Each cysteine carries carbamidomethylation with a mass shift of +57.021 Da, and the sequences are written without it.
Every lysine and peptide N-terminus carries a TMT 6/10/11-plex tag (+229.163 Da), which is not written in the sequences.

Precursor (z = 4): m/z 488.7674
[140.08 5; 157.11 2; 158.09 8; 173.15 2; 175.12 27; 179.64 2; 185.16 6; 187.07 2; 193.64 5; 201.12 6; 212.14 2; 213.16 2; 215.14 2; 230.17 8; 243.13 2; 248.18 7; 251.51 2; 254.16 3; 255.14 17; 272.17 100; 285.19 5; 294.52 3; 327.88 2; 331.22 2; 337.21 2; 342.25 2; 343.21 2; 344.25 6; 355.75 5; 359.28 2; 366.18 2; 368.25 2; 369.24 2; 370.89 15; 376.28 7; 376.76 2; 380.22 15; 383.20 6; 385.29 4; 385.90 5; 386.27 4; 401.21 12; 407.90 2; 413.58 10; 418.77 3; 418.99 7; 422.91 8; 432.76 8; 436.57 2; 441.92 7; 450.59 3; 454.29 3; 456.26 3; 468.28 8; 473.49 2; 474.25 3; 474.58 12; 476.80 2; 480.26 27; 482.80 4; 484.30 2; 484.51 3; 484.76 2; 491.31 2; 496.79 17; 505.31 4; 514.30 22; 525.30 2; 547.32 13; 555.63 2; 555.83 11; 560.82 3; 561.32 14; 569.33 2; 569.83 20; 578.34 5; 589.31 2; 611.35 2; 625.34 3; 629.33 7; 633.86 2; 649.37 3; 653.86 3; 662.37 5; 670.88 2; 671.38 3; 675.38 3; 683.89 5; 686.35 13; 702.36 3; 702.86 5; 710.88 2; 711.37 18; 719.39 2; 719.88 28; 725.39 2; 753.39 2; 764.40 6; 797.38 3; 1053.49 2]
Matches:
- RPIREAGEQGDIEPR: very high
Molecular formula: C79[13C]4H139N26[15N]O27
Theoretical neutral mass: 1951.0438 Da
Precursor mass error: -1.7 ppm
Bond coverage: 12 of 14
Neutral mass: 1951.040 Da
Stretches of unproven order: P2-R4
Ion assignments: y1-H2O 157.11, y1-NH3 158.09, y1 175.12, internal GE 187.07, b1 2+ 193.64, internal IE-CO 215.14, tag ion 230.17, internal IE 243.13, b4 3+ 251.51, y2-H2O 254.16, y2-NH3 255.14, y2 272.17, b5 3+ 294.52, b7 3+ 337.21, b4-NH3 2+ 368.25, b4 2+ 376.76, b8 3+ 380.22, y3-H2O 383.20, b1 386.27, y3 401.21, b9 3+ 422.91, b5-NH3 2+ 432.76, b10 3+ 441.92, b6-NH3 2+ 468.28, b6 2+ 476.80, b11 3+ 480.26, p-NH3 4+ 484.51, p-NH3 4+ M+1 484.76, b7-NH3 2+ 496.79, b7 2+ 505.31, y4 514.30, b8-H2O 2+ 560.82, b8-NH3 2+ 561.32, b8 2+ 569.83, b9-NH3 2+ 625.34, y5 629.33, b9 2+ 633.86, b10-NH3 2+ 653.86, b10 2+ 662.37, y6 686.35, b11-H2O 2+ 710.88, b11-NH3 2+ 711.37, b11 2+ 719.88, y7-NH3 797.38, y10-H2O 1053.49

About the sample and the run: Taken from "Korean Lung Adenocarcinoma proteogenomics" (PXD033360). The sample material stems from Homo sapiens. The sample: material: lung tissue; clinical group: never-smoker lung adenocarcinoma without EGFR or ALK alteration; extract: tryptic peptides, high-pH reversed-phase fraction, global proteome; fraction: 10. The digest was prepared with trypsin. Acquisition details: instrument Q Exactive, fragmentation HCD.